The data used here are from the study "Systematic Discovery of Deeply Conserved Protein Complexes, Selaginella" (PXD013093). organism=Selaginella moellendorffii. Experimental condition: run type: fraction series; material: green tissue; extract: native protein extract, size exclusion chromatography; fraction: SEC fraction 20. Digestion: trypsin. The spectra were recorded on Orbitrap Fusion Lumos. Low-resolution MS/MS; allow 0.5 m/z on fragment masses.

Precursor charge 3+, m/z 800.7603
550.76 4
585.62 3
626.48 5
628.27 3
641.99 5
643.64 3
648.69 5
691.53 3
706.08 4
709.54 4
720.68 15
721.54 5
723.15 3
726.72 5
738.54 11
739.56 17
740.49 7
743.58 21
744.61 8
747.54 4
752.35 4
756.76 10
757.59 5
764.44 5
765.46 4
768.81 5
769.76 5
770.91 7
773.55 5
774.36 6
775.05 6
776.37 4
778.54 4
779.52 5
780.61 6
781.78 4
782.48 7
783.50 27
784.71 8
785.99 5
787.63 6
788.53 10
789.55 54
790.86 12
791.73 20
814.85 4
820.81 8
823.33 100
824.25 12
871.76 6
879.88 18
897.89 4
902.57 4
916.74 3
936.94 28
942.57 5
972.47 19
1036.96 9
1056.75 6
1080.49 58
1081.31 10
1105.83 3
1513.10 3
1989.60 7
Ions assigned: 743.58: y6 | 641.99: y11^2 | 706.08: y12^2 | 774.36: y13^2 | 823.33: y14^2 | 879.88: y15^2 | 936.94: y16^2 | 1036.96: y18^2 | 691.53: y18^3 | 1080.49: y19^2 | 720.68: y19^3 | 628.27: y5-18 | 738.54: b7-18 | 739.56: b7-17 | 756.76: b14-18^2 or b14-17^2 | 972.47: b9-18 or y17^2 | 740.49: b7-17 iso1 | 744.61: y6 iso1
First choice: QLSEANIPHQILNAKPENVER
Match probability: 0.99
Modifications: none
Elemental formula: C103H170N32O34
Precursor mass error: +1.4 ppm
Backbone bonds with an ion: 9 of 20
Observed mass: 2399.259 Da
Order taken from the database: Q1-L2, E4-A5, I11-K15, P16-R21